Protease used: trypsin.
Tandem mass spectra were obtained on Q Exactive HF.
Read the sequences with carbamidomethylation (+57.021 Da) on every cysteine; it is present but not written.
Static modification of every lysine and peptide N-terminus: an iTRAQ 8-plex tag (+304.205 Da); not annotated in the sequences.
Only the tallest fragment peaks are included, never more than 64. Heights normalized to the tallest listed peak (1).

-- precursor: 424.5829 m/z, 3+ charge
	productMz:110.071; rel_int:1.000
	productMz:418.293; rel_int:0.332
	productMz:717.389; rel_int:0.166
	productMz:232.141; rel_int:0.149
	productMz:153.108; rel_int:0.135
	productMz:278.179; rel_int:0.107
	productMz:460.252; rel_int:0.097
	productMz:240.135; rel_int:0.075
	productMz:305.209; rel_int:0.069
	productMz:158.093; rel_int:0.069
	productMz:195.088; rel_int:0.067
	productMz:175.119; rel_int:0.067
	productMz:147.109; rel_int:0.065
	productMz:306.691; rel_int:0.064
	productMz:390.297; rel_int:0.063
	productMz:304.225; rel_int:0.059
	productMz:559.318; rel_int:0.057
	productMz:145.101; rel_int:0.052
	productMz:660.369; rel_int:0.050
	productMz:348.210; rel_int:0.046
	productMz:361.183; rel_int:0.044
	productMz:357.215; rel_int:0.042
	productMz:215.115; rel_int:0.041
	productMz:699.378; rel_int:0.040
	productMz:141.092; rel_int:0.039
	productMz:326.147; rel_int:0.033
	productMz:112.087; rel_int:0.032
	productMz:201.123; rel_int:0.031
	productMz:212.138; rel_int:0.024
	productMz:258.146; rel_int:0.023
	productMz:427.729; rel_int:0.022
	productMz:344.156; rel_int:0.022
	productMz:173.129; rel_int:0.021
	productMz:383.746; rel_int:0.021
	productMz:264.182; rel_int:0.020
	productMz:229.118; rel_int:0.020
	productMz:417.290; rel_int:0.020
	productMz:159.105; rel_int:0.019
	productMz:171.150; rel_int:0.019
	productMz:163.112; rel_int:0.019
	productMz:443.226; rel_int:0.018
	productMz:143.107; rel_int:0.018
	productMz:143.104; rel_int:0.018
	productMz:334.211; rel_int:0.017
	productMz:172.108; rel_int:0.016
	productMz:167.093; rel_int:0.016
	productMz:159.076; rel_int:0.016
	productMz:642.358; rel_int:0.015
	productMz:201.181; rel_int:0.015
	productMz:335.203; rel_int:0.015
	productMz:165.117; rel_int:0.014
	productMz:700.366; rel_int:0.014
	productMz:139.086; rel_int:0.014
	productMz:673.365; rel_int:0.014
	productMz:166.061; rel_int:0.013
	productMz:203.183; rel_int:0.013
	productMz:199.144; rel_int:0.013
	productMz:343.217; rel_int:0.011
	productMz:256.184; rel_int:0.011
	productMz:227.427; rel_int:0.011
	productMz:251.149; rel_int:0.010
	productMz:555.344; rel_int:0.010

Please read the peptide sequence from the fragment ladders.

In neutral form, the 3+ precursor at m/z 424.5829 has a mass of 1270.727 Da.

From a start of water plus a proton (19.018), the y ions read from the C-terminal end:
y1 175.119: +156.101 = R
y2 232.141: +57.022 = G
y3 361.183: +129.042 = E
y4 460.252: +99.069 = V
y5 559.318: +99.066 = V
y6 660.369: +101.051 = T
y7 717.389: +57.020 = G
Subtract the last y ion from the whole peptide (MH+): 554.35 = a gap, perhaps H + L/I, after taking off the terminal +304.21

Result: <gap 554.35>GTVVEGR, incomplete where a mass is shown.

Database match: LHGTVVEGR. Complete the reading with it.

Gap 554.35 -> (itraq8)-LH (554.348)
Whole peptide: calculated 1270.730 Da, measured 1270.727.

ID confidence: 99%
Peak labels: 175.12: y1; 232.14: y2; 361.18: y3; 460.25: y4; 559.32: y5; 660.37: y6; 717.39: y7; 427.73: y8 2+; 418.29: b1; 278.18: b2 2+; 306.69: b3 2+; 357.22: b4 2+; 158.09: y1-NH3; 215.12: y2-NH3; 344.16: y3-NH3; 443.23: y4-NH3; 642.36: y6-H2O; 699.38: y7-H2O; 700.37: y7-NH3; 348.21: b4-H2O 2+; 390.30: a1; 159.08: internal GT; 167.09: internal HG-CO; 171.15: internal VV-CO; 173.13: internal TV-CO; 195.09: internal HG; 199.14: internal VV; 201.12: internal TV; 229.12: internal VE; 240.14: internal GTV-H2O; 258.15: internal GTV; 110.07: imm. H; 112.09: imm. R-NH3